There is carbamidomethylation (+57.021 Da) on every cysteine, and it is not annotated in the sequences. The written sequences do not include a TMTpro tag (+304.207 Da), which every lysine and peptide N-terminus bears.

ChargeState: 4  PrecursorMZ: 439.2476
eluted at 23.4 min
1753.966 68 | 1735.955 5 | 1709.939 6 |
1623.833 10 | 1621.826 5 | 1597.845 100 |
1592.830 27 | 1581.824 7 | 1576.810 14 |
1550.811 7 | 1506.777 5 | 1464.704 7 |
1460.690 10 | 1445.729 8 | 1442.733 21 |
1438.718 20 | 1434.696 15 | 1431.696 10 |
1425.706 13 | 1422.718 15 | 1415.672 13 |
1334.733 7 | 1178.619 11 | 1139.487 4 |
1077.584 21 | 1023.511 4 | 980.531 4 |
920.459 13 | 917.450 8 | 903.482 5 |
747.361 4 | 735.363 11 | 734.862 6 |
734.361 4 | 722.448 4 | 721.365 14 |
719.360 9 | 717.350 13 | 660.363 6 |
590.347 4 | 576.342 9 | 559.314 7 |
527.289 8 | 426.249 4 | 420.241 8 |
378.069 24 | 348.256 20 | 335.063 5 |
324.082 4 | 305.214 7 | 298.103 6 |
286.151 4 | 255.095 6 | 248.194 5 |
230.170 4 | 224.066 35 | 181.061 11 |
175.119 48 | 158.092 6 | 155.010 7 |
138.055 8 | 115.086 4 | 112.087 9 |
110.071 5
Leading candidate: DRTPEEKDR
Est. probability: 0.99
Not ruled out: none found
Modified residues: only the fixed ones
Error: -0.1 ppm
Bond coverage: 7 of 8
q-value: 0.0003
Precursor neutral mass: 1752.961 Da
Order not fixed by the main ion series: K7-D8
Assignments: imm R-NH3 112.087, y1-NH3 158.092, y1 175.119, intact tag 305.214, b1 420.241, y4++ 426.249, b8+++ 527.289, b2-NH3 559.314, b2 576.342, b3-NH3 660.363, y3 722.448, b5 903.482, y5 980.531, y6 1077.584, y8 1334.733, p 1753.966

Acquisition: organism=Rattus norvegicus. Cleaved with trypsin. The experiment used Q Exactive HF as its mass spectrometer.